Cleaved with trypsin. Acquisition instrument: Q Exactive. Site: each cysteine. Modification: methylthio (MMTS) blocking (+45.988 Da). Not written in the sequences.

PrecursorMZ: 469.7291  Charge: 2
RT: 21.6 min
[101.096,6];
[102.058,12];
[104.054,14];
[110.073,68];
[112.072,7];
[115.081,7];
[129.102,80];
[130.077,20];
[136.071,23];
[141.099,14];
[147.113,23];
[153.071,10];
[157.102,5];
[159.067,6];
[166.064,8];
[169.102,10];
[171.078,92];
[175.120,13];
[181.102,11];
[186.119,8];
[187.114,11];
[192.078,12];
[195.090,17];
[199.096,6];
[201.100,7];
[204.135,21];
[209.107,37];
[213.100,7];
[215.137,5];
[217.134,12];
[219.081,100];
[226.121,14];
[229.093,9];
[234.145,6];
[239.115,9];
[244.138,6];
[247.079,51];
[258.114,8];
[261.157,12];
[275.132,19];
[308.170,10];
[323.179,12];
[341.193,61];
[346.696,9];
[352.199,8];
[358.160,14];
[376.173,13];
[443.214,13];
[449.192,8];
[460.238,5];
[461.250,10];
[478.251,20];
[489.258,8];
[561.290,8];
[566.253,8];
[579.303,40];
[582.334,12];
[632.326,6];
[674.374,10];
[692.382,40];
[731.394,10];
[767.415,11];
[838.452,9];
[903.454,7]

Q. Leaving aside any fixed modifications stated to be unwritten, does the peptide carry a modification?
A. None.

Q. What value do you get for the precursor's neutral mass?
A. 937.444 Da; that is (m/z − 1.00728) times 2.

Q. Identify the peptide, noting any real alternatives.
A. {"DMLTHHGK": "99%"}

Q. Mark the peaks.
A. [(147.113, "y1"), (204.135, "y2"), (341.193, "y3"), (478.251, "y4"), (579.303, "y5"), (692.382, "y6"), (346.696, "y6++"), (247.079, "b2"), (129.102, "y1-H2O"), (561.290, "y5-H2O"), (674.374, "y6-H2O"), (219.081, "a2"), (215.137, "LT internal"), (239.115, "TH internal"), (352.199, "LTH internal"), (358.160, "THH-H2O internal"), (376.173, "THH internal"), (489.258, "LTHH internal"), (104.054, "immonium M"), (110.073, "immonium H")]

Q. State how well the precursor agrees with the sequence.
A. The calculated m/z equals 469.7293; accordingly, the error equals -0.4 ppm.

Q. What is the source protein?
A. GAST (LOC102588973, M1CV60), residues 102 to 109 (other genes whose proteins hold it: 1).

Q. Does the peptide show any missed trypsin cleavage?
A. Zero.

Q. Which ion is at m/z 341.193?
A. The identity of the m/z 341.193 peak is y3: the last 3 residues (HGK), charge 1+.